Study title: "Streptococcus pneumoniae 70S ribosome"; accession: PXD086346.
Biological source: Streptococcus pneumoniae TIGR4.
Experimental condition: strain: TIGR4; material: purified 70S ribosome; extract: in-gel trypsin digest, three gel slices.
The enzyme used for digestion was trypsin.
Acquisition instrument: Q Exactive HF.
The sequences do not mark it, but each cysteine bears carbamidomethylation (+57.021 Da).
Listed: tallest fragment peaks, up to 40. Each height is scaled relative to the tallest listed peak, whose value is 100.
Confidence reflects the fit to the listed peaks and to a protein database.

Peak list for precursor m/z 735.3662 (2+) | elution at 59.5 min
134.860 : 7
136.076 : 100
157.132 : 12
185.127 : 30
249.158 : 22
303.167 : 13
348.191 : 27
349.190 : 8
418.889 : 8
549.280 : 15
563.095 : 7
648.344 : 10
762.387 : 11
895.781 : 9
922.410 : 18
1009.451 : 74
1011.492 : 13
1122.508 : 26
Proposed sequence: IAYISCNVATMAR
Assignment confidence: 0.99
Modifications: only the fixed ones
Chemical formula: C62H104N18O19S2
Monoisotopic mass: 1468.7167 Da
Precursor error: +0.8 ppm
Bonds covered: 7 of 12
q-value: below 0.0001
Protein: Uncharacterized RNA methyltransferase SP_1029 (SP_1029, Q97R12)
Organism: Streptococcus pneumoniae
Neutral mass: 1468.718 Da
Order taken from the database: I1-A2, A9-R13
Annotated peaks: 549.280 -> y5, 648.344 -> y6, 762.387 -> y7, 922.410 -> y8, 1009.451 -> y9, 185.127 -> b2, 348.191 -> b3, 157.132 -> a2, 136.076 -> immonium Y